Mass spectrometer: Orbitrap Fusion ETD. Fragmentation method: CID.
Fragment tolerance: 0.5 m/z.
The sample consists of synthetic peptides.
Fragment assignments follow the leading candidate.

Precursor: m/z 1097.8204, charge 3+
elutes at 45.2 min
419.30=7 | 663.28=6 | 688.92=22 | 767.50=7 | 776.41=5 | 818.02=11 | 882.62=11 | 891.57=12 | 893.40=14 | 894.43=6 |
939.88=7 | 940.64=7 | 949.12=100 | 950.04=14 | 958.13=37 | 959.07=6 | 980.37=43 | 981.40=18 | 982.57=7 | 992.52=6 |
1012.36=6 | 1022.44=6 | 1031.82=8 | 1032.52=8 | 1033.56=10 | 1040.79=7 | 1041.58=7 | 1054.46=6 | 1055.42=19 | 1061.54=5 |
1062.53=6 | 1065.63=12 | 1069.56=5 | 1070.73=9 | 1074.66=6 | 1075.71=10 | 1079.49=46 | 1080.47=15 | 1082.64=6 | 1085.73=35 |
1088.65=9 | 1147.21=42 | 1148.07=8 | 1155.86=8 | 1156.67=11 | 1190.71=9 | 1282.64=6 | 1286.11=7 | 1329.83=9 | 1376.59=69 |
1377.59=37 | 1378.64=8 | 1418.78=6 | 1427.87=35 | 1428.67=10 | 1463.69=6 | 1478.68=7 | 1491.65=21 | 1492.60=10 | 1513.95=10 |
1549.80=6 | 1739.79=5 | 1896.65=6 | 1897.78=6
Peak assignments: y3 (419.30), y5 (663.28), y7 (893.40), y8 (980.37), y9 (1079.49), y12 (1376.59), y12^2 (688.92), y13 (1491.65), y15 (1739.79), y22^2 (1286.11), y23^2 (1329.83), y25^2 (1427.87), y27^2 (1513.95), y28^3 (1055.42), b21^2 (1156.67), y9-H2O (1061.54), y17-H2O^2 (992.52), y25-H2O^2 (1418.78), b17^2 or b26^3 (958.13), y7 13C (894.43), y8 13C (981.40), y9 13C (1080.47), y12 13C (1377.59), y13 13C (1492.60)
Peptide candidates: {"QHTAPVSPHSTFFDTFDPSLVSTEDEEDR": 0.90}
Elemental formula: C143H207N37O53; Intensity explained: 50%; Cleavages seen: 13 of 28; Observed mass: 3290.439 Da